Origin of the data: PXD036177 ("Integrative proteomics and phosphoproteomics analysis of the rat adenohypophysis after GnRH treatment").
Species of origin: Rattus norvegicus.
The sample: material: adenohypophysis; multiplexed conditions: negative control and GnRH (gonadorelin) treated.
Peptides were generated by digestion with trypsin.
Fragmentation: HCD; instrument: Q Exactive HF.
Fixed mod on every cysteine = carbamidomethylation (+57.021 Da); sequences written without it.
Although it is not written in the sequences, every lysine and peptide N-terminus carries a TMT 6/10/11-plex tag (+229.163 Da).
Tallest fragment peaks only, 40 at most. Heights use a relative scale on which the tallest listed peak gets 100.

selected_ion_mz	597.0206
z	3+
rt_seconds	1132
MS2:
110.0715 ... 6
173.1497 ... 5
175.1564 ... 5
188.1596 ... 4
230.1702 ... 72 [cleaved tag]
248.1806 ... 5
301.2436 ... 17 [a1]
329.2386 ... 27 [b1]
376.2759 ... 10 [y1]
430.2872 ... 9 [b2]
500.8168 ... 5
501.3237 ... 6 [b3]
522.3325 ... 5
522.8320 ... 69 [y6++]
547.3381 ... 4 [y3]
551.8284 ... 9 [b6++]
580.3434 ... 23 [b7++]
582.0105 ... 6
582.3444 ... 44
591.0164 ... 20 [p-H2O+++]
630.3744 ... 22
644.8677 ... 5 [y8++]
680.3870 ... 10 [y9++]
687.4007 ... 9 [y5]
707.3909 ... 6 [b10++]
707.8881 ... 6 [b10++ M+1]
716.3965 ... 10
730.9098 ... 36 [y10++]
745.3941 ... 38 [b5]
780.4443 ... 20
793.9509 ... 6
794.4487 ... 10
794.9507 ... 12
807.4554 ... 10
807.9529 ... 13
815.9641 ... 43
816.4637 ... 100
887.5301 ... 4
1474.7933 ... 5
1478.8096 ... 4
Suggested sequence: VTAEDKGT(-18.01)GNK
Reliability: good
Lower-ranked matches: nothing close
Formula: C69[13C]12H136N17[15N]3O24 | Mass error: +2.8 ppm | Bonds covered: 8 of 10 | From protein: Endoplasmic reticulum chaperone BiP (Hspa5, P06761) | Taxon: Rattus norvegicus | Order not shown by the fragments: E4-D5, G9-N10